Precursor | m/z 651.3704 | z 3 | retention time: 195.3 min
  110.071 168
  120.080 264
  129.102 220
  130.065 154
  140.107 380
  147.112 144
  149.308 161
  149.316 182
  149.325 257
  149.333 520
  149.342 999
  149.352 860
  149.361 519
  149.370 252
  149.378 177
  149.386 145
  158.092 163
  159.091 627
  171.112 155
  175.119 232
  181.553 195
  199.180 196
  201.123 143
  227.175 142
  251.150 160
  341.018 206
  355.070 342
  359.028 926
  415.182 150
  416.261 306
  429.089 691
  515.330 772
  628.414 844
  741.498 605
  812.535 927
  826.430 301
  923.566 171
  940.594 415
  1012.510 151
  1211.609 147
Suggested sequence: LGEDLNK(prop)WQALLVQIR
Confidence in the match: probable
Modifications: propionylation on K7
Elemental formula: C89H146N24O25
Calculated monoisotopic mass: 1951.0891 Da
Mass error: +0.1 ppm
Bonds covered: 10 of 15
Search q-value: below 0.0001
From protein: Cytoplasmic dynein 1 heavy chain 1 (DYNC1H1, Q14204)
Taxon: Homo sapiens
Order not fixed by the main ion series: L1-G2, E3-D4, L5-K7, Q14-I15
Identified fragments: y1-NH3 at 158.092, Imm-W at 159.091, b2 at 171.112, y1 at 175.119, internal LL-CO at 199.180, internal LL at 227.175, b4 at 415.182, y3 at 416.261, y4 at 515.330, y5 at 628.414, y6 at 741.498, y7 at 812.535, b7 at 826.430, y8-NH3 at 923.566, y8 at 940.594, b8 at 1012.510, b10 at 1211.609

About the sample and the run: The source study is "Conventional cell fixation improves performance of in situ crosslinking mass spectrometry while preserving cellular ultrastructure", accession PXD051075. Species in the dataset: Escherichia coli and Homo sapiens. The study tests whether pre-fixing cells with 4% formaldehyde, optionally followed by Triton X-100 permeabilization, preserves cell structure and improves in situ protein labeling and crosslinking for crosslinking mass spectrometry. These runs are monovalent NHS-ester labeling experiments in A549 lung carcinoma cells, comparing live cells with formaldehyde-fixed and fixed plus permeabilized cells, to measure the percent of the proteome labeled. The sample: strain: A549; material: cells; treatment: 4% formaldehyde fixation; dose: 1 mM labeling reagent; time: 30 min labeling; medium: Ham's F-12K with 10% FBS. Enzymatic digestion was performed using trypsin. Data were collected with HCD fragmentation on Orbitrap Eclipse.